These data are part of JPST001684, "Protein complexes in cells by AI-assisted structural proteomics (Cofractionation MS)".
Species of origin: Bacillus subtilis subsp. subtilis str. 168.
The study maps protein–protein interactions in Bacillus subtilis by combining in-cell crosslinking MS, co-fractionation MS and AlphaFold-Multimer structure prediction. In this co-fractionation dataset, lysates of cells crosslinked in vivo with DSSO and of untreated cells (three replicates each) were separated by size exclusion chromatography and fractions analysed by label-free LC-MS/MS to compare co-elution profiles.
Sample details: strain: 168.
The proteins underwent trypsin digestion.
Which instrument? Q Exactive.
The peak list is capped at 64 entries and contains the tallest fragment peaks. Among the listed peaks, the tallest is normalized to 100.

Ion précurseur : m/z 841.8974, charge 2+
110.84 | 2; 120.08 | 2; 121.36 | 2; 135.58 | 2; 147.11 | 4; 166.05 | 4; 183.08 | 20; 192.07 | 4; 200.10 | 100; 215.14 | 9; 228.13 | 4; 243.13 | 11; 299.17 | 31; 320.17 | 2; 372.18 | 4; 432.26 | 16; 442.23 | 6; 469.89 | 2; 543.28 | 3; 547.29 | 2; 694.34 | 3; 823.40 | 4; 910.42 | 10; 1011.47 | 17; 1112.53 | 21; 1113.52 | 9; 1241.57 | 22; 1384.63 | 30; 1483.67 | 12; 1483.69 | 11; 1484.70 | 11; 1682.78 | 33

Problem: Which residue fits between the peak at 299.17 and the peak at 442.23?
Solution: For a gap of 143.06, the match is glutamate (E) with methylation, with residue mass 143.06.

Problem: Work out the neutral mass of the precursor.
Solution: Mass (neutral) 1681.780 Da, computed as (m/z − 1.00728) × 2.

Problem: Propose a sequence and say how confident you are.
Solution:
* AQVE[+14.0157]ETTSEFDREK (0.90)

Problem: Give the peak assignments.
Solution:
120.08 immonium F
147.11 y1
183.08 b2-17
200.10 b2
215.14 internal VE[+14.0157]-28
228.13 internal QV
243.13 internal VE[+14.0157]
299.17 b3
372.18 internal VE[+14.0157]E
432.26 y3
442.23 b4
547.29 y4
823.40 y6
910.42 y7
1011.47 y8
1112.53 y9
1241.57 y10
1384.63 y11
1483.69 y12
1484.70 y12 iso1
1682.78 p

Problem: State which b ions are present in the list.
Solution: b2, b3 and b4.